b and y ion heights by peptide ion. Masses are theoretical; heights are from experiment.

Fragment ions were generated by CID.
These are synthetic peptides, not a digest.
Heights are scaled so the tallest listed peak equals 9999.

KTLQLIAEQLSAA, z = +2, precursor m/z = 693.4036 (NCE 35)
230.150 : 191 [b2] | 248.124 : 904 [y3] | 343.234 : 829 [b3] | 349.234 : 34 [b6(2+)] | 361.208 : 900 [y4] | 449.274 : 105 [b8(2+)] |
471.293 : 1695 [b4] | 489.267 : 1925 [y5] | 513.303 : 1026 [b9(2+)] | 569.845 : 3232 [b10(2+)] | 584.377 : 4858 [b5] | 613.361 : 7636 [b11(2+)] |
618.309 : 2395 [y6] | 648.880 : 9999 [b12(2+)] | 697.461 : 1368 [b6] | 768.498 : 4096 [b7] | 802.430 : 2519 [y8] | 897.540 : 3811 [b8] |
915.515 : 1159 [y9] | 1025.599 : 3208 [b9] | 1043.573 : 673 [y10] | 1138.683 : 5283 [b10] | 1156.657 : 454 [y11] | 1225.715 : 1479 [b11] |
1257.705 : 19 [y12] | 1296.752 : 22 [b12]

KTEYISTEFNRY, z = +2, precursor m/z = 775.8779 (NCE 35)
230.150 : 148 [b2] | 338.182 : 182 [y2] | 359.193 : 292 [b3] | 412.213 : 64 [b7(2+)] | 415.196 : 10 [y6(2+)] | 452.225 : 544 [y3] |
515.254 : 25 [y8(2+)] | 522.256 : 438 [b4] | 550.269 : 57 [b9(2+)] | 596.785 : 48 [y9(2+)] | 599.294 : 2302 [y4] | 607.290 : 729 [b10(2+)] |
635.340 : 1874 [b5] | 661.307 : 139 [y10(2+)] | 685.341 : 1406 [b11(2+)] | 722.372 : 547 [b6] | 728.336 : 1406 [y5] | 823.420 : 270 [b7] |
829.384 : 2135 [y6] | 916.416 : 9999 [y7] | 952.462 : 718 [b8] | 1029.500 : 3930 [y8] | 1099.531 : 272 [b9] | 1192.563 : 2639 [y9] |
1213.573 : 149 [b10] | 1321.606 : 2424 [y10] | 1369.675 : 10 [b11] | 1422.654 : 2956 [y11]

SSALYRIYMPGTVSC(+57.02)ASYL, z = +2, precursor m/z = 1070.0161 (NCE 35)
359.193 : 27 [b4] | 382.197 : 33 [y3] | 453.234 : 52 [y4] | 522.256 : 61 [b5] | 543.276 : 22 [b9(2+)] | 613.265 : 122 [y5] |
620.313 : 26 [b11(2+)] | 678.357 : 397 [b6] | 700.297 : 423 [y6] | 720.371 : 66 [b13(2+)] | 791.441 : 572 [b7] | 799.365 : 230 [y7] |
809.392 : 67 [y14(2+)] | 843.903 : 72 [b15(2+)] | 879.421 : 401 [b16(2+)] | 890.923 : 107 [y15(2+)] | 900.413 : 106 [y8] | 922.937 : 420 [b17(2+)] |
947.466 : 91 [y16(2+)] | 954.504 : 3034 [b8] | 957.435 : 178 [y9] | 982.984 : 154 [y17(2+)] | 1004.469 : 1064 [b18(2+)] | 1026.500 : 214 [y18(2+)] |
1054.487 : 8066 [y10] | 1085.545 : 9999 [b9] | 1182.598 : 116 [b10] | 1185.528 : 2496 [y11] | 1239.619 : 123 [b11] | 1340.667 : 393 [b12] |
1348.591 : 341 [y12] | 1439.735 : 1673 [b13] | 1461.675 : 185 [y13] | 1526.767 : 222 [b14] | 1617.776 : 194 [y14] | 1686.798 : 113 [b15] |
1757.835 : 112 [b16] | 1780.840 : 24 [y15] | 1844.867 : 27 [b17] | 1964.961 : 4 [y17]

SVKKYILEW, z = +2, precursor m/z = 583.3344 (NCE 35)
187.108 : 612 [b2] | 205.097 : 3750 [y1] | 222.152 : 80 [b4(2+)] | 315.203 : 227 [b3] | 334.140 : 584 [y2] | 360.226 : 157 [b6(2+)] |
416.768 : 285 [b7(2+)] | 443.298 : 835 [b4] | 447.224 : 730 [y3] | 481.289 : 5087 [b8(2+)] | 490.284 : 4799 [y7(2+)] | 539.818 : 912 [y8(2+)] |
560.308 : 3730 [y4] | 606.361 : 470 [b5] | 719.445 : 1892 [b6] | 723.371 : 351 [y5] | 832.529 : 2756 [b7] | 851.466 : 1449 [y6] |
961.572 : 9999 [b8] | 979.561 : 1691 [y7]

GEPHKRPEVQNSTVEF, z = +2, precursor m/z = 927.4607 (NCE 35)
394.197 : 39 [y3] | 421.183 : 300 [b4] | 495.245 : 151 [y4] | 549.278 : 521 [b5] | 579.804 : 80 [b10(2+)] | 582.277 : 105 [y5] |
636.826 : 384 [b11(2+)] | 680.342 : 787 [b12(2+)] | 696.320 : 59 [y6] | 705.379 : 1200 [b6] | 717.373 : 360 [y12(2+)] | 730.866 : 1789 [b13(2+)] |
780.400 : 6655 [b14(2+)] | 785.902 : 161 [y13(2+)] | 802.432 : 51 [b7] | 824.378 : 316 [y7] | 834.429 : 9999 [y14(2+)] | 844.921 : 9960 [b15(2+)] |
898.950 : 58 [y15(2+)] | 931.474 : 56 [b8] | 1030.543 : 831 [b9] | 1149.542 : 820 [y10] | 1158.601 : 731 [b10] | 1272.644 : 359 [b11] |
1305.643 : 1120 [y11] | 1359.676 : 86 [b12] | 1433.738 : 487 [y12] | 1460.724 : 79 [b13] | 1559.792 : 86 [b14] | 1570.797 : 72 [y13] |
1667.850 : 31 [y14]

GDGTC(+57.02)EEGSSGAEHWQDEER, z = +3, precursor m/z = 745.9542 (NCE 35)
217.106 : 4 [y3(2+)] | 230.077 : 9 [b3] | 304.162 : 540 [y2] | 331.125 : 322 [b4] | 431.688 : 62 [y6(2+)] | 433.204 : 938 [y3] |
491.155 : 310 [b5] | 500.218 : 414 [y7(2+)] | 548.231 : 406 [y4] | 564.739 : 293 [y8(2+)] | 600.257 : 418 [y9(2+)] | 620.198 : 267 [b6] |
628.768 : 1579 [y10(2+)] | 672.284 : 1805 [y11(2+)] | 676.290 : 727 [y5] | 687.747 : 115 [b14(2+)] | 715.800 : 1262 [y12(2+)] | 780.786 : 92 [b15(2+)] |
806.262 : 136 [b8] | 808.832 : 5537 [y14(2+)] | 862.369 : 1074 [y6] | 873.354 : 6723 [y15(2+)] | 893.294 : 288 [b9] | 902.329 : 433 [b17(2+)] |
953.369 : 9999 [y16(2+)] | 966.850 : 462 [b18(2+)] | 980.326 : 50 [b10] | 999.428 : 689 [y7] | 1037.348 : 30 [b11] | 1108.385 : 21 [b12] |
1128.470 : 125 [y8] | 1199.508 : 30 [y9] | 1237.427 : 73 [b13] | 1256.529 : 31 [y10] | 1343.561 : 33 [y11] | 1430.593 : 10 [y12] |
1487.615 : 8 [y13] | 1616.657 : 21 [y14]

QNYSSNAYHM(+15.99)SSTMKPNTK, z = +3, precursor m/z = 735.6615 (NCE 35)
230.132 : 145 [y4(2+)] | 243.109 : 190 [b2] | 248.160 : 186 [y2] | 294.179 : 98 [y5(2+)] | 359.699 : 258 [y6(2+)] | 362.203 : 105 [y3] |
406.172 : 447 [b3] | 410.223 : 265 [y7(2+)] | 453.739 : 229 [y8(2+)] | 459.256 : 2629 [y4] | 493.204 : 221 [b4] | 497.255 : 560 [y9(2+)] |
533.223 : 476 [b9(2+)] | 570.773 : 727 [y10(2+)] | 580.236 : 431 [b5] | 587.351 : 734 [y5] | 639.302 : 1612 [y11(2+)] | 650.257 : 305 [b11(2+)] |
694.279 : 1250 [b6] | 718.392 : 9999 [y6] | 720.834 : 2494 [y12(2+)] | 744.296 : 108 [b13(2+)] | 756.353 : 722 [y13(2+)] | 765.316 : 114 [b7] |
809.817 : 205 [b14(2+)] | 813.374 : 2519 [y14(2+)] | 819.439 : 818 [y7] | 856.890 : 2361 [y15(2+)] | 873.864 : 602 [b15(2+)] | 900.406 : 5483 [y16(2+)] |
906.471 : 550 [y8] | 922.391 : 216 [b16(2+)] | 928.380 : 105 [b8] | 979.412 : 151 [b17(2+)] | 993.503 : 734 [y9] | 1065.438 : 352 [b9] |
1140.539 : 457 [y10] | 1212.474 : 88 [b10] | 1299.506 : 63 [b11] | 1618.626 : 19 [b14]